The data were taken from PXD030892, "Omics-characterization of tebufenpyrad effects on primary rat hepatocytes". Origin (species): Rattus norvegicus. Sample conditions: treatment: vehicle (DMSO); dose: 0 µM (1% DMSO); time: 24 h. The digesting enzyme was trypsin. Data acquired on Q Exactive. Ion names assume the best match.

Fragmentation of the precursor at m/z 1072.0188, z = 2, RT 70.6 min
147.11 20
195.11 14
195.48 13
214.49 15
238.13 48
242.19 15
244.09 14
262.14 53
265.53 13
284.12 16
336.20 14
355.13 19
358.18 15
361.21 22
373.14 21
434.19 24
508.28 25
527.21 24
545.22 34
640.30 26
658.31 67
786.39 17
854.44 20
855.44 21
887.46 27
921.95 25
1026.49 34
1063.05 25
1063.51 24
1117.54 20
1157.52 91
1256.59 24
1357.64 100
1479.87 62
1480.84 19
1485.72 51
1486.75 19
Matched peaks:
* 147.11 = y(1)
* 262.14 = y(2)
* 361.21 = y(3)
* 508.28 = y(4)
* 854.44 = y(7)
* 1026.49 = y(9)
* 1157.52 = y(10)
* 1256.59 = y(11)
* 1357.64 = y(12)
* 1485.72 = y(13)
* 545.22 = b(5)
* 658.31 = b(6)
* 786.39 = b(7)
* 887.46 = b(8)
* 1117.54 = b(10)
* 855.44 = y(15)-NH3²⁺
* 284.12 = b(3)-H2O
* 527.21 = b(5)-H2O
* 640.30 = b(6)-H2O
* 1063.51 = precursor-NH3²⁺
* 242.19 = internal LK
* 244.09 = internal DQ
Potential peptides: {"ATEDQLKTVMGDFAQFVDK": "99%"}
Formula: C94H147N23O32S
Mass error: -3.4 ppm
Explained intensity: 68%
Measured neutral mass: 2142.023 Da
Order not shown by the fragments: A1-Q5, G11-D12, F13-Q15